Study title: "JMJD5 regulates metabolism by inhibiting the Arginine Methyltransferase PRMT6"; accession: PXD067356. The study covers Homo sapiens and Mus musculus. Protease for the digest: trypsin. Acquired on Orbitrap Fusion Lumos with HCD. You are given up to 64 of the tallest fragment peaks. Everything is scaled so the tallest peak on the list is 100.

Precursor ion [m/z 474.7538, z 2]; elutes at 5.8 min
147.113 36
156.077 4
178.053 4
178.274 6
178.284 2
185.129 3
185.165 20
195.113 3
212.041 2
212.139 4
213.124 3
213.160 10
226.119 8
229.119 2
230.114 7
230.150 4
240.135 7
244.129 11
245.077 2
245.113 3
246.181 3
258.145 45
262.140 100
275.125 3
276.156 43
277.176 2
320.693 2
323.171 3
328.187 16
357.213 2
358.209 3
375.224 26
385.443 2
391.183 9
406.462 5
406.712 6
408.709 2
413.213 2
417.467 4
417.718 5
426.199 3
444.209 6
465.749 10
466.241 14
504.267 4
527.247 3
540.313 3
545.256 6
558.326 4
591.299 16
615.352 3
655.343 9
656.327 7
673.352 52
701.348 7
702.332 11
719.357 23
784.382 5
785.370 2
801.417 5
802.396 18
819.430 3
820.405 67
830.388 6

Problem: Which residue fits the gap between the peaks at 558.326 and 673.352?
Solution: The difference is 115.026, which corresponds to aspartate (D), residue mass 115.027.

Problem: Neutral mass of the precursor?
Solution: In daltons, 947.493, from (m/z − 1.00728) × 2.

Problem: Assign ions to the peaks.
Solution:
147.113 → y1 +K
276.156 → y2 +E
391.183 → y3 +D
504.267 → y4 +L
591.299 → y5 +S
719.357 → y6 +Q
820.405 → y7 +T
230.150 → b2 +KT
358.209 → b3 +Q
558.326 → b5 +SL
673.352 → b6 +D
802.396 → b7 +E
258.145 → y2-18
701.348 → y6-18
702.332 → y6-17
212.139 → b2-18
213.124 → b2-17
540.313 → b5-18
655.343 → b6-18
656.327 → b6-17
784.382 → b7-18
785.370 → b7-17
465.749 → precursor-18(2+)
466.241 → precursor-17(2+)
229.119 → int LD
230.114 → int TQ
245.077 → int DE
444.209 → int QSLD

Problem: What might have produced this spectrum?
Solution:
* KTQSLDEK, probability 99%

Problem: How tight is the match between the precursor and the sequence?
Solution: The m/z should be 474.7535 in theory, so the error is +0.7 ppm.